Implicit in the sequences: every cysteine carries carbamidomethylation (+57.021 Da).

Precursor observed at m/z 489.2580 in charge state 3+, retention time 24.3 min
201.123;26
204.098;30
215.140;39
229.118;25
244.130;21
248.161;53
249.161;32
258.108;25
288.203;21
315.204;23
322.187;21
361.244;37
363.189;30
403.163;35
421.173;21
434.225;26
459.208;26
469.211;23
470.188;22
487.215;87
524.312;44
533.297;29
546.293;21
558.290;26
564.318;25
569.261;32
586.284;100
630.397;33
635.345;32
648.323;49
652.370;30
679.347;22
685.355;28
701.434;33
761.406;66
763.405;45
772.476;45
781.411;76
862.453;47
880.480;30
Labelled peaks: 248.16 y2, 361.24 y3, 524.31 y4, 652.37 y5, 781.41 y6, 880.48 y7, 244.13 b2, 487.22 b4, 586.28 b5, 685.36 b6, 635.35 y5-NH3, 763.41 y6-H2O, 546.29 y9-NH3(2+), 469.21 b4-H2O, 470.19 b4-NH3, 569.26 b5-NH3, 558.29 a5, 201.12 EV-CO internal, 215.14 LT internal, 229.12 EV internal, 258.11 EQ internal, 403.16 EQY-H2O internal, 421.17 EQY internal
Proposed peptides:
* KDNEVVEQYLTK (high)
Modifications: none; Formula: C64H104N16O23; Monoisotopic mass: 1464.7460 Da; Intensity explained: 61%; Backbone bonds with an ion: 8 of 11; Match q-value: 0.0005; Neutral mass: 1464.752 Da

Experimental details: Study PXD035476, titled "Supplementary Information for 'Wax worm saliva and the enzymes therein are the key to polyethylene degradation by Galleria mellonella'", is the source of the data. In terms of species, the sample is from Galleria mellonella. Sample details: material: saliva; time: larva; medium: beeswax. Protein cleavage by trypsin. For these measurements the instrument was Q Exactive HF.